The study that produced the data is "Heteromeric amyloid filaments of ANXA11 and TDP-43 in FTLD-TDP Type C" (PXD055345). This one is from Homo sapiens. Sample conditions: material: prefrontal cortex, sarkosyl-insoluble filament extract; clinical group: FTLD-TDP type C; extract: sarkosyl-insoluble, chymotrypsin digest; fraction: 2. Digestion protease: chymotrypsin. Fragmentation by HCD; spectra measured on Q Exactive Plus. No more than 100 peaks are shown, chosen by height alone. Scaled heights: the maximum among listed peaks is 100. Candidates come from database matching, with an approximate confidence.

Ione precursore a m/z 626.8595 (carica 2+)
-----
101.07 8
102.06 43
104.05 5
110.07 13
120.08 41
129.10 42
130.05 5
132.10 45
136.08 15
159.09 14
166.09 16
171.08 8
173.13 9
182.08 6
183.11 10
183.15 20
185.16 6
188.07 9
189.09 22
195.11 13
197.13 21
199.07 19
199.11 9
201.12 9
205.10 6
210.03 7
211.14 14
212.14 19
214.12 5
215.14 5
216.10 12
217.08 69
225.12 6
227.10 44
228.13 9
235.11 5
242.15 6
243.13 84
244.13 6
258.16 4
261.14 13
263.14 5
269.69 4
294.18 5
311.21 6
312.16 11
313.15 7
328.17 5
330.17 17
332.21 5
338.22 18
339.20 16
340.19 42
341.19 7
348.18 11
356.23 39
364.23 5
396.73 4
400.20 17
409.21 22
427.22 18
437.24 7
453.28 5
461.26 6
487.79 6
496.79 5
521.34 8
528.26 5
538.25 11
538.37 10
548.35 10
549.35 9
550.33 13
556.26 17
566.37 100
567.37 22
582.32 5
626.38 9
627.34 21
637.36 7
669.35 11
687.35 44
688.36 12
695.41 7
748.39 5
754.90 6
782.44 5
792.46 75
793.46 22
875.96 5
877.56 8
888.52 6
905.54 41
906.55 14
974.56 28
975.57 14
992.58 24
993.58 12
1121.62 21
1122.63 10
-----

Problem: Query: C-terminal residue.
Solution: The residue is leucine or isoleucine (L/I).

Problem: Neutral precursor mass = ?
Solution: 1251.704 Da = 2 × (m/z − 1.00728).

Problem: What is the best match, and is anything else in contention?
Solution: KVQPIPELSEL
Probability correct: 0.99

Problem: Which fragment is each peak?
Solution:
101.07,Imm-Q
102.06,Imm-E
132.10,y1
173.13,int LS-CO
183.11,int LS-H2O
189.09,int SE-CO
199.07,int SE-H2O
199.11,int PE-CO
201.12,int LS
211.14,b2-NH3
217.08,int SE
227.10,int PE
228.13,int VQ
243.13,y2-H2O
244.13,y2-H2O 13C
261.14,y2
330.17,y3-H2O
332.21,b6²⁺
338.22,b3-H2O
339.20,b3-NH3
340.19,int IPE
341.19,int IPE 13C
348.18,y3
356.23,b3
396.73,b7²⁺
427.22,int PELS
437.24,int PIPE
453.28,b4
461.26,y4
487.79,b9-H2O²⁺
496.79,b9²⁺
538.37,a5
548.35,b5-H2O
550.33,int PIPEL
556.26,int PELSE
566.37,b5
567.37,b5 13C
637.36,int PIPELS
669.35,y6-H2O
687.35,y6
688.36,y6 13C
792.46,b7
793.46,b7 13C
877.56,a8
888.52,b8-NH3
905.54,b8
906.55,b8 13C
974.56,b9-H2O
975.57,b9-H2O 13C
992.58,b9
993.58,b9 13C
1121.62,b10
1122.63,b10 13C

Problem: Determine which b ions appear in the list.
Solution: b3, b4, b5, b6, b7, b8, b9 and b10.

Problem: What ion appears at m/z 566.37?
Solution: m/z 566.37 is b5: the first 5 residues (KVQPI), charge 1+.

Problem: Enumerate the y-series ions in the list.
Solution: y1, y2, y3, y4 and y6.

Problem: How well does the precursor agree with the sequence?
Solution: Calc. m/z 626.8610, error -2.4 ppm.